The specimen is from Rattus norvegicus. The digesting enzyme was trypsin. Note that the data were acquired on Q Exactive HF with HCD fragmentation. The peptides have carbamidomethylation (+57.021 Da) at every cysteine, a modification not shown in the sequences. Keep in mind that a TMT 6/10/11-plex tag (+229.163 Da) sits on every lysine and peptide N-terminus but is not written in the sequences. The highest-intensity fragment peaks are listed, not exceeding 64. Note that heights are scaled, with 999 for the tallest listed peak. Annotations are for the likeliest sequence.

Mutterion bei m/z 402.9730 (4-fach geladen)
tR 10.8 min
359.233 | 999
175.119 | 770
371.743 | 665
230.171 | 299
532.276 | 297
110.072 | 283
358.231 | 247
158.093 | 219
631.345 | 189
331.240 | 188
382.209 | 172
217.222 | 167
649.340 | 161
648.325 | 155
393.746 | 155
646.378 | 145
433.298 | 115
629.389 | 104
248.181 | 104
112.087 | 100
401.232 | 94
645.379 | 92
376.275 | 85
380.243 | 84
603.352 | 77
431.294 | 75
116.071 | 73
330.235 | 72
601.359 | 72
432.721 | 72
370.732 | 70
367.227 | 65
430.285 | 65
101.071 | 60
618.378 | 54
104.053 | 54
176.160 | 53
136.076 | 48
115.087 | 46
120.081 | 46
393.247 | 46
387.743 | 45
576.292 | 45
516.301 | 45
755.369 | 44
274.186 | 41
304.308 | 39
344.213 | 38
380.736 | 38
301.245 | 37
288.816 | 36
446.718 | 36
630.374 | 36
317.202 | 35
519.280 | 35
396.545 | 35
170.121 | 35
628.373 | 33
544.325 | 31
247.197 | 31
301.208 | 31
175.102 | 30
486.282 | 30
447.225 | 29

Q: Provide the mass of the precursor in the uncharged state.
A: 1607.863 Da, which is the difference m/z − 1.00728 multiplied by 4.

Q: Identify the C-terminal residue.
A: K, that is, lysine.

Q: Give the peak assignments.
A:
376.28 → y1+ +K
433.30 → y2+ +G
618.38 → y4+ +GQ
367.23 → b1+ +H
755.37 → b4+ +VEC
446.72 → b5++ +H
544.33 → y3-NH3+
101.07 → imm. Q
110.07 → imm. H
230.17 → tag ion

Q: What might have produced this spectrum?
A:
- HVECHVGQGK (secure)